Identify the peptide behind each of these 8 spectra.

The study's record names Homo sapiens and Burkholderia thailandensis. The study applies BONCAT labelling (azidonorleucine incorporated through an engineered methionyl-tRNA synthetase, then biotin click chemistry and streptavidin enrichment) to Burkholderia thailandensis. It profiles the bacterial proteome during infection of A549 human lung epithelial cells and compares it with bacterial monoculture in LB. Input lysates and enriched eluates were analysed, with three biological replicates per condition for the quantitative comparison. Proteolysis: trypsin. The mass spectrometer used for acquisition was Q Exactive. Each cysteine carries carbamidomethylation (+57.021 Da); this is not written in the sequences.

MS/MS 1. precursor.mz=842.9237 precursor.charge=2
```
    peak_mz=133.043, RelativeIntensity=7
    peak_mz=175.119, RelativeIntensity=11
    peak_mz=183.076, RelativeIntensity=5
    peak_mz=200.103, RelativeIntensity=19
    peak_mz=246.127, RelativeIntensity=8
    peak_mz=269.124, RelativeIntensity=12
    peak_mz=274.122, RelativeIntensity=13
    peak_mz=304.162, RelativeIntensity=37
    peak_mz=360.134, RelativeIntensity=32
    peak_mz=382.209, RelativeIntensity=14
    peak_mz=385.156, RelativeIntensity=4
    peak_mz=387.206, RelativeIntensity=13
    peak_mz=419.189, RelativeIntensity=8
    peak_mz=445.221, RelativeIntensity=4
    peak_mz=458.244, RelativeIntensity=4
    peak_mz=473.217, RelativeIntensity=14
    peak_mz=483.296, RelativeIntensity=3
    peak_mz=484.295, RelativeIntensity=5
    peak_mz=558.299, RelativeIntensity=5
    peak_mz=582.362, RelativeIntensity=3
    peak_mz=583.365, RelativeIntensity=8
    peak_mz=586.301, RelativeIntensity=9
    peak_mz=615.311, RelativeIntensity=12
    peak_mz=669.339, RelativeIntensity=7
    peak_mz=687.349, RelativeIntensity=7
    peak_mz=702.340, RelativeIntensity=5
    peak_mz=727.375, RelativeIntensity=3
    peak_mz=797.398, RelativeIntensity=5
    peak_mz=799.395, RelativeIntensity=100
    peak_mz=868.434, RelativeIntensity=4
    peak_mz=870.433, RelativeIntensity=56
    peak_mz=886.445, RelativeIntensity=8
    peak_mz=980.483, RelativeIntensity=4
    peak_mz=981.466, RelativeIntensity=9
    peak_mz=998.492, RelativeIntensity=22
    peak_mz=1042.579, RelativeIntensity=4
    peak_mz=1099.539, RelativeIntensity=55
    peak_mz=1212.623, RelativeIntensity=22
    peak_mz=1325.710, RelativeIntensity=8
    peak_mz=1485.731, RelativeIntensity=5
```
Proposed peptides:
* AQCLLTQAPSPVDER (prob. 99%)
Fragment assignments: y(7) (799.395); y(8) (870.433); y(10) (1099.539); y(2) (304.162); b(3) (360.134); y(9) (998.492); y(11) (1212.623); b(2) (200.103); b(4) (473.217); internal CL (274.122); internal CLL (387.206); y(5) (615.311); y(1) (175.119); b(5) (586.301); y(9)-17 (981.466); y(12) (1325.710); b(8) (886.445); internal CL-28 (246.127); y(3) (419.189); b(6) (687.349); imm(C(cam)) (133.043); b(6)-18 (669.339); y(6) (702.340); y(13) (1485.731); b(2)-17 (183.076); b(7)-18 (797.398); b(8)-18 (868.434); y(9)-18 (980.483); a(4) (445.221)

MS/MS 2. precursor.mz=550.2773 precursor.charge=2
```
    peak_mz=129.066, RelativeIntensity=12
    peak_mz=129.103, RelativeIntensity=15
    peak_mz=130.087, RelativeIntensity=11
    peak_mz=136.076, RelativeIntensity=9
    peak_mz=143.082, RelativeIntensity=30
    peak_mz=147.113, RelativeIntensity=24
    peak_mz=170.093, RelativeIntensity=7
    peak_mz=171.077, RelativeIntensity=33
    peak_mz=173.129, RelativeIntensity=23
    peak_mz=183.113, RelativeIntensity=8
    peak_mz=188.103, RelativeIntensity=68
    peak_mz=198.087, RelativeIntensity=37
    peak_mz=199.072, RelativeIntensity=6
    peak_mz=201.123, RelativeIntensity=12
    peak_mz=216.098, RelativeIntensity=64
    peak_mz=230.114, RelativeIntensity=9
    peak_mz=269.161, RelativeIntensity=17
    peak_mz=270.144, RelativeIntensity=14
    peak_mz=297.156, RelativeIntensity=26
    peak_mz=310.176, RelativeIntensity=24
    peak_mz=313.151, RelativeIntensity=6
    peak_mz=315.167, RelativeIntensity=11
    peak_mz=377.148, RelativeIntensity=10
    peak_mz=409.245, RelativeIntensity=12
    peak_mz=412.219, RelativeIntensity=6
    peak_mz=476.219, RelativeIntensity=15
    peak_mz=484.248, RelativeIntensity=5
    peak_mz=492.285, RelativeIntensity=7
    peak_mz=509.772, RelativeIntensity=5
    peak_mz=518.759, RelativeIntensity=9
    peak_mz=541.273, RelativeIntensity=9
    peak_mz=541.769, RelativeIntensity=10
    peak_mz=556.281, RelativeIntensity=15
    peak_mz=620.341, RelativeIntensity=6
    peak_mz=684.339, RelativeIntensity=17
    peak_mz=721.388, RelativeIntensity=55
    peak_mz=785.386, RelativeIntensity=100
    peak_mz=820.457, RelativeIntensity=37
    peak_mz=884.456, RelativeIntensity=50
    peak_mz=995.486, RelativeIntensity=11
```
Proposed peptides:
* NTVTQM[Oxidation]VYK (prob. 99%)
Fragment assignments: y(6) (785.386); a(2) (188.103); b(2) (216.098); y(6)-64 (721.388); y(7) (884.456); b(2)-18 (198.087); y(7)-64 (820.457); b(3)-18 (297.156); y(2) (310.176); y(1) (147.113); internal TV-28 (173.129); y(5) (684.339); y(4) (556.281); internal VTQM[Oxidation] (476.219); y(1)-18 (129.103); internal TV (201.123); y(3) (409.245); y(1)-17 (130.087); b(3) (315.167); internal TQM[Oxidation] (377.148); parent-17(2+) (541.769); imm(Y) (136.076); internal TQ (230.114); parent-18(2+) (541.273); internal TV-18 (183.113); y(4)-64 (492.285); y(5)-64 (620.341); b(2)-17 (199.072); y(8)-18(2+) (484.248)

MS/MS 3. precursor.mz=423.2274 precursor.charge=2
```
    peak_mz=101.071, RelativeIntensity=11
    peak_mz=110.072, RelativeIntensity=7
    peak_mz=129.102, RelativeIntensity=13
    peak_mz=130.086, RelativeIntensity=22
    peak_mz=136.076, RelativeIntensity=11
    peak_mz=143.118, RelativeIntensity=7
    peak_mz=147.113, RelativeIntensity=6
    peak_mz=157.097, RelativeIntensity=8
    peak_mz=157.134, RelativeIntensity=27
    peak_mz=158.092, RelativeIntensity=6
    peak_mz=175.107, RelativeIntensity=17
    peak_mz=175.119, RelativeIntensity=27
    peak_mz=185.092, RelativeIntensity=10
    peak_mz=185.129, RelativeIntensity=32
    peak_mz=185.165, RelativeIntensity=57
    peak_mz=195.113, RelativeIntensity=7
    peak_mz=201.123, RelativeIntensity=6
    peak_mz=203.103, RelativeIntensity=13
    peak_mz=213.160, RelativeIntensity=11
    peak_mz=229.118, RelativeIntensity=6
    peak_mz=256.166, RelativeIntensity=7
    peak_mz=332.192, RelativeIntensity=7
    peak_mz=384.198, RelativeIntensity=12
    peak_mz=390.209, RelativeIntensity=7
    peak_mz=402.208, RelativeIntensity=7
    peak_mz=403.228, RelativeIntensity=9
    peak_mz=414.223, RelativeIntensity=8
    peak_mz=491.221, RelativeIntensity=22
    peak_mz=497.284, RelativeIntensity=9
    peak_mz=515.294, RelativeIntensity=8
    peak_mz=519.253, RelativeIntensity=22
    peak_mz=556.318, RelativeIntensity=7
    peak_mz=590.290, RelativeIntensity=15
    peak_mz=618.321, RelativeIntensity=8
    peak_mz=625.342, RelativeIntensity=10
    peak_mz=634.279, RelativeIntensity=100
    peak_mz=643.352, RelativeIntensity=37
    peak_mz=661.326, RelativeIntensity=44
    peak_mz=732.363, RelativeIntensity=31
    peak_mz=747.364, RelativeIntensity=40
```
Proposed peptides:
* IAAVNSDR (prob. 99%)
Fragment assignments: y(6) (661.326); b(2) (185.129); y(7) (732.363); y(1) (175.119); a(2) (157.134); y(4) (491.221); y(5) (590.290); parent-18(2+) (414.223); b(3) (256.166); y(1)-17 (158.092)

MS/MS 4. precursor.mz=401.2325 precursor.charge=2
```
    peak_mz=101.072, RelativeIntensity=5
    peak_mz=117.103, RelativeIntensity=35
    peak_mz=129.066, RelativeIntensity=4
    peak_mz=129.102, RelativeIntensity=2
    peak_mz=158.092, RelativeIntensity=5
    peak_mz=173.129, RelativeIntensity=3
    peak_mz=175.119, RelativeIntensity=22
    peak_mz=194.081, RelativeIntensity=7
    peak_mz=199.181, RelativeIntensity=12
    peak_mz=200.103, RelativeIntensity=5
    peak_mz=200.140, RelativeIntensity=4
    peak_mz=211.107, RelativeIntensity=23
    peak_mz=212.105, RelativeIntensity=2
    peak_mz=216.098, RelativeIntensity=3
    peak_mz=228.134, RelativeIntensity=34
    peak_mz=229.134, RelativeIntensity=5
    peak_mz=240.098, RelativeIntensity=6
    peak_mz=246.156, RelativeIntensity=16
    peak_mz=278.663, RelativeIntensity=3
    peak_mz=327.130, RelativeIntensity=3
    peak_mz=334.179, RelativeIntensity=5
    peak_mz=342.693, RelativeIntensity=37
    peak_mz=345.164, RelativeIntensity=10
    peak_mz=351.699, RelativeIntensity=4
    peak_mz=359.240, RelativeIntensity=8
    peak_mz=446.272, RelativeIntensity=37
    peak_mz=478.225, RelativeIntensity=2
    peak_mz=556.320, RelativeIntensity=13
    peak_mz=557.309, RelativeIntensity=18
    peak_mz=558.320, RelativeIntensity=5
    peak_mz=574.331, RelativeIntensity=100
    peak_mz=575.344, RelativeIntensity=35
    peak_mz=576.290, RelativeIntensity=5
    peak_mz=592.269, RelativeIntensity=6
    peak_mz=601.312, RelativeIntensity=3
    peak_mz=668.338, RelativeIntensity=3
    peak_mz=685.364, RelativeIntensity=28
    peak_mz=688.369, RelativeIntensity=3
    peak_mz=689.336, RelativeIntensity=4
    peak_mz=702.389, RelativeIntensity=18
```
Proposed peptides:
* VQQSLAR (prob. 99%)
Fragment assignments: y(5) (574.331); y(6)-18(2+) (342.693); y(4) (446.272); b(2) (228.134); y(6)-17 (685.364); b(2)-17 (211.107); y(1) (175.119); y(6) (702.389); y(5)-17 (557.309); y(2) (246.156); y(3) (359.240); y(1)-17 (158.092); imm(Q) (101.072); a(2) (200.140); y(6)(2+) (351.699); y(5)-18(2+) (278.663); internal QS (216.098)

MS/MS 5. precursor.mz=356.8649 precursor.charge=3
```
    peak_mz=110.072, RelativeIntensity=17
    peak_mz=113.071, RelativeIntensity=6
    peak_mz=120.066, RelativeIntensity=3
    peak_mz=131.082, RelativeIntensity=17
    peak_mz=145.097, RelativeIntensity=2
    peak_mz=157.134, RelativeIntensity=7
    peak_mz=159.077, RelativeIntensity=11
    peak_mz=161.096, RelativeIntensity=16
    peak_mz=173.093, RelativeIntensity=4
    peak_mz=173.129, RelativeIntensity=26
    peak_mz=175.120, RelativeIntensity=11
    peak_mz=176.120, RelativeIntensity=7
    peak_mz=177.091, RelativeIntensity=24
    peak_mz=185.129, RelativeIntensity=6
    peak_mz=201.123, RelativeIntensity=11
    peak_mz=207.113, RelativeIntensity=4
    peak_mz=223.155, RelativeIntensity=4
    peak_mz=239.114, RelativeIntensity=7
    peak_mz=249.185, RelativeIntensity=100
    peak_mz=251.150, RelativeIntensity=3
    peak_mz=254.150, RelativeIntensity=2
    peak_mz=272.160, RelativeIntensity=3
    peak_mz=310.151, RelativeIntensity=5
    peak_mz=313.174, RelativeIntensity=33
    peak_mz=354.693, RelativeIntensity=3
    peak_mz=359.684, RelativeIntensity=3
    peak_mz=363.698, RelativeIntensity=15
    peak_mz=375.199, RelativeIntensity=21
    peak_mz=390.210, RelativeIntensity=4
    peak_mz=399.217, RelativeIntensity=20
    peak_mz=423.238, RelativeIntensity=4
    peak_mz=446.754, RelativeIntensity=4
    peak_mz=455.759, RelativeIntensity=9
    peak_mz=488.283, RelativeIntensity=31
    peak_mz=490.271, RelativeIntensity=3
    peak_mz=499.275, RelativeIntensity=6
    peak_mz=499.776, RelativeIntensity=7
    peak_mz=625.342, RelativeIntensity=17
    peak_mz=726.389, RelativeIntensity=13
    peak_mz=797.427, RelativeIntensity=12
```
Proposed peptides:
* ASLATHIAER (prob. 99%)
Fragment assignments: y(5)(2+) (313.174); y(4) (488.283); internal SL-28 (173.129); y(3) (375.199); y(7)(2+) (399.217); a(2) (131.082); imm(H) (110.072); y(5) (625.342); y(6)(2+) (363.698); y(6) (726.389); y(7) (797.427); y(1) (175.120); b(2) (159.077); internal SL (201.123); y(8)(2+) (455.759); y(9)(2+) 13C (499.776); internal LA-28 (157.134); internal TH (239.114); y(9)(2+) (499.275); internal LA (185.129); internal ATH (310.151); y(8)-18(2+) (446.754); y(7)-18(2+) (390.210); internal HI-28 (223.155); internal LATH (423.238); internal AT (173.093); y(9)-18(2+) (490.271); y(6)-18(2+) (354.693); internal HI (251.150); b(3) (272.160); internal AT-28 (145.097); b(3)-18 (254.150)

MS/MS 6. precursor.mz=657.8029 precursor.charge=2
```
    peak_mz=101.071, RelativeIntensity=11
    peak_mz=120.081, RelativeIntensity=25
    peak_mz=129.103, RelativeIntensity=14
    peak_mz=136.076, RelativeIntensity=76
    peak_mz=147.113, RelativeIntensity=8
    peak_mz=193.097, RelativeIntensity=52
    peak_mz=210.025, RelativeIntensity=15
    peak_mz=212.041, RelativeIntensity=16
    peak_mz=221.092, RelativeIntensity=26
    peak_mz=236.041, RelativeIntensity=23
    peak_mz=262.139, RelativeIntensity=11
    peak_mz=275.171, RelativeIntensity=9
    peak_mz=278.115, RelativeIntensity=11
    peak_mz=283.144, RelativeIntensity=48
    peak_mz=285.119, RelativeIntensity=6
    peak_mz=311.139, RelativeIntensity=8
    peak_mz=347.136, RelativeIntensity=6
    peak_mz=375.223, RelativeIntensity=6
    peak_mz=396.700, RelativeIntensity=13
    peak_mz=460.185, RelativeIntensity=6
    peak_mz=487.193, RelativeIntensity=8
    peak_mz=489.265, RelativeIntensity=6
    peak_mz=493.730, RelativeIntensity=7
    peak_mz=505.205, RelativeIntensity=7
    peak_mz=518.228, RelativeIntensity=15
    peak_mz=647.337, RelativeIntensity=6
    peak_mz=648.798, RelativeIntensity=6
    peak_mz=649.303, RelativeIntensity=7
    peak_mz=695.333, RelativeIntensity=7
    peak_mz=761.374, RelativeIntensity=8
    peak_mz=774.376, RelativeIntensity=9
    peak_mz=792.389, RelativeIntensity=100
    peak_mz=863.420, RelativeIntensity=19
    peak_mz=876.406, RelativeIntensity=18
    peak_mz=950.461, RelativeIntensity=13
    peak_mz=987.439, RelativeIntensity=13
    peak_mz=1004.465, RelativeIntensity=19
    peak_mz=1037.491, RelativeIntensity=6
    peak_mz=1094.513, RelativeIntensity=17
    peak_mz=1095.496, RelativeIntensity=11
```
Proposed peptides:
* YFQDNSANIDK (prob. 99%)
Fragment assignments: imm(Y) (136.076); a(2) (283.144); imm(F) (120.081); y(9) (1004.465); y(8) (876.406); y(1)-18 (129.103); y(9)-17 (987.439); imm(Q) (101.071); y(2) (262.139); y(1) (147.113); b(2) (311.139); y(7) (761.374); parent-18(2+) 13C (649.303); internal FQDN (505.205); y(9)-18(2+) (493.730); y(4) (489.265); y(3) (375.223); y(6) (647.337); parent-18(2+) (648.798)

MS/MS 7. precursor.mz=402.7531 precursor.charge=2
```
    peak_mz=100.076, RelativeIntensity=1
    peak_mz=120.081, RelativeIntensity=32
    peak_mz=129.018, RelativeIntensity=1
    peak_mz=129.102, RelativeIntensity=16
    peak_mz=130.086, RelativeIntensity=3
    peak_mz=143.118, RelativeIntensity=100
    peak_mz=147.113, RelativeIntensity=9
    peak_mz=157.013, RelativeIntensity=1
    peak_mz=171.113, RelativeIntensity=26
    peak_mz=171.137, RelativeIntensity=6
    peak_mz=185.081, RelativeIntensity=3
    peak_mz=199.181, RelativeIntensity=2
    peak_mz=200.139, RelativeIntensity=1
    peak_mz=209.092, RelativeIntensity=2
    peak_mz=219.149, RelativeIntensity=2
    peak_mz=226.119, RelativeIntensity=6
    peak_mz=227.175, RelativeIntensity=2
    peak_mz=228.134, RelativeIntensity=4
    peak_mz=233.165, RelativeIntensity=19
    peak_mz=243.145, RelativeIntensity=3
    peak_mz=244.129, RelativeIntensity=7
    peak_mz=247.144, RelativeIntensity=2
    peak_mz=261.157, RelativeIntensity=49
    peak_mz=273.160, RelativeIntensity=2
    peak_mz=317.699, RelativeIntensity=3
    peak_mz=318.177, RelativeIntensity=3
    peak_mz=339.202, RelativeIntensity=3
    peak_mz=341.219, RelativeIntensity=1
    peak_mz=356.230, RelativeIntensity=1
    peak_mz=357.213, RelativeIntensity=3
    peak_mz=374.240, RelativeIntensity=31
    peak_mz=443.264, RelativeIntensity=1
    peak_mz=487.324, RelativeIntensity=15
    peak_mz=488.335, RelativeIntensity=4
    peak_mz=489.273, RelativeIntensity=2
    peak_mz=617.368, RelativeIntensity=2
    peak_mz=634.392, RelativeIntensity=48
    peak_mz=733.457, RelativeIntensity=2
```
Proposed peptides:
* AVFLLNK (prob. 99%)
Fragment assignments: a(2) (143.118); y(2) (261.157); y(5) (634.392); imm(F) (120.081); y(3) (374.240); b(2) (171.113); y(1)-18 (129.102); y(4) (487.324); y(1) (147.113); y(2)-17 (244.129); internal LN (228.134); y(3)-17 (357.213); y(1)-17 (130.086); y(2)-18 (243.145); y(5)(2+) (317.699); internal VF-28 (219.149); y(5)-17 (617.368); internal LL (227.175); y(6) (733.457); internal LL-28 (199.181); internal VF (247.144); internal LLN (341.219); y(3)-18 (356.230); internal LN-28 (200.139)

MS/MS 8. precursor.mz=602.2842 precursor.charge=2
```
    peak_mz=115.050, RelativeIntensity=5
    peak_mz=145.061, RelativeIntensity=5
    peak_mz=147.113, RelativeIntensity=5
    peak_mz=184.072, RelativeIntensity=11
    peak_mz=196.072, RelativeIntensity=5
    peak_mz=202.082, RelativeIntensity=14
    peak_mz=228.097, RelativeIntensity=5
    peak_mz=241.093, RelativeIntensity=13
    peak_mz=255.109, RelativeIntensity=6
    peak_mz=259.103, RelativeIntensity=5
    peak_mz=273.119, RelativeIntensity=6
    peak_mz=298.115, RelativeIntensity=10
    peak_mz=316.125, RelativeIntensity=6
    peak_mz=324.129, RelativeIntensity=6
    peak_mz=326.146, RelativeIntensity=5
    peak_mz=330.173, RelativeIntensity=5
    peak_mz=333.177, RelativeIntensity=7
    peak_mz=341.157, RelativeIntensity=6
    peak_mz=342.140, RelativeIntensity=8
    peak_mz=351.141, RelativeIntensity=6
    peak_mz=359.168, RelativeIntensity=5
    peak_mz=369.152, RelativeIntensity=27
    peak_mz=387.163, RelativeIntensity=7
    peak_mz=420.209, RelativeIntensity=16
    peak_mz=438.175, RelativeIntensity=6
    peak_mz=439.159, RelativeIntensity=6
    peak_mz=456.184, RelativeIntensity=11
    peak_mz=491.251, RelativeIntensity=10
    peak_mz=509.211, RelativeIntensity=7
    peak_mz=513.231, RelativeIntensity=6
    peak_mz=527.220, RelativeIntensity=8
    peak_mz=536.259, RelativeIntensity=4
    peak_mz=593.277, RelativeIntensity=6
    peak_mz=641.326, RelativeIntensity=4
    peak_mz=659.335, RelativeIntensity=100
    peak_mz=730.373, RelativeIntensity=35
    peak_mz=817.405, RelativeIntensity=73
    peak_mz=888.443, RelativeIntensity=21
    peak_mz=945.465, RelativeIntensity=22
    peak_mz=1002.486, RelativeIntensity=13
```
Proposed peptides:
* GGSGGASAPAASGEK (prob. 99%)
Fragment assignments: y(7) (659.335); y(9) (817.405); y(8) (730.373); b(6)-18 (369.152); y(11) (945.465); y(10) (888.443); y(4) (420.209); b(3) (202.082); b(4)-18 (241.093); y(12) (1002.486); b(3)-18 (184.072); b(7)-18 (456.184); b(5)-18 (298.115); y(5) (491.251); b(8)-18 (527.220); y(3) (333.177); b(6) (387.163); internal SGGA (273.119); parent-18(2+) (593.277); b(5) (316.125); internal PAASGE (513.231); b(4) (259.103); a(6) (359.168); y(7)(2+) (330.173); b(2) (115.050); internal GS (145.061); y(1) (147.113); y(7)-18 (641.326); y(13)-18(2+) (536.259)